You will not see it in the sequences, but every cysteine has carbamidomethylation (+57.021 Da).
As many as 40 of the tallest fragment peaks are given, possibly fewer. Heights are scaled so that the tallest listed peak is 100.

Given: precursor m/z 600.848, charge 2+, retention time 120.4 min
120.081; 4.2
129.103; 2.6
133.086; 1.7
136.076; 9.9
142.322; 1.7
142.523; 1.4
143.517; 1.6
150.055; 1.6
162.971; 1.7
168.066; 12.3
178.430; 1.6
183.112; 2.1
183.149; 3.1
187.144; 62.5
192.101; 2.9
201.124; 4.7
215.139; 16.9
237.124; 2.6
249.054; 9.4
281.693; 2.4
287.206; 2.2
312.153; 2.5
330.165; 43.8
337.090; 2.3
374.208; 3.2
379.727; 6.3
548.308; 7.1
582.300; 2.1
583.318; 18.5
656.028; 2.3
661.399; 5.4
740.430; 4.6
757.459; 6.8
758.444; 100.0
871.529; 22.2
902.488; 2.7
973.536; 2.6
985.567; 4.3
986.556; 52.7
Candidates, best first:
1. TLDLPIYVTR[Label:13C(6)15N(4)]: secure
PTMs: a heavy SILAC label on R10 | Monoisotopic mass: 1199.6789 Da | Intensity explained: 77% | Backbone bonds with an ion: 4 of 9 | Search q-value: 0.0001 | Protein's organism: Homo sapiens | Stretches of unproven order: T1-L2, P5-I6, Y7-R10
Fragment assignments:
120.081; 4.2 [none]
129.103; 2.6 [none]
133.086; 1.7 [none]
136.076; 9.9 [immonium Y]
142.322; 1.7 [none]
142.523; 1.4 [none]
143.517; 1.6 [none]
150.055; 1.6 [none]
162.971; 1.7 [none]
168.066; 12.3 [none]
178.430; 1.6 [none]
183.112; 2.1 [int. VT-H2O]
183.149; 3.1 [none]
187.144; 62.5 [a2]
192.101; 2.9 [none]
201.124; 4.7 [int. VT]
215.139; 16.9 [b2]
237.124; 2.6 [none]
249.054; 9.4 [none]
281.693; 2.4 [none]
287.206; 2.2 [none]
312.153; 2.5 [b3-H2O]
330.165; 43.8 [b3]
337.090; 2.3 [none]
374.208; 3.2 [int. PIY]
379.727; 6.3 [y6++]
548.308; 7.1 [y4]
582.300; 2.1 [none]
583.318; 18.5 [none]
656.028; 2.3 [none]
661.399; 5.4 [none]
740.430; 4.6 [y6-H2O]
757.459; 6.8 [none]
758.444; 100.0 [y6]
871.529; 22.2 [y7]
902.488; 2.7 [none]
973.536; 2.6 [none]
985.567; 4.3 [none]
986.556; 52.7 [y8]

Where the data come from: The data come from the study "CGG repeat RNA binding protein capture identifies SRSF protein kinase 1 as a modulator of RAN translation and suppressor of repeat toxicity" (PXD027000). The biological source of the sample is Homo sapiens. The study captures proteins bound to CGG repeat RNA inside cells to find regulators of repeat-associated non-AUG (RAN) translation in FXTAS. HEK293T cells were SILAC-labelled, with light cells expressing a PP7-tagged AUG-nLuc control RNA, medium cells a CGG100 repeat RNA and heavy cells a GGGGCC70 repeat RNA. Tagged RNAs were pulled down via FLAG-tagged PP7 coat protein under basal conditions or after thapsigargin-induced stress, in two independent experiments. Conditions of this sample: strain: HEK293T; material: cells; extract: FLAG pull-down of PP7-tagged RNA. Proteins were digested with trypsin. Acquired on Orbitrap Fusion with HCD.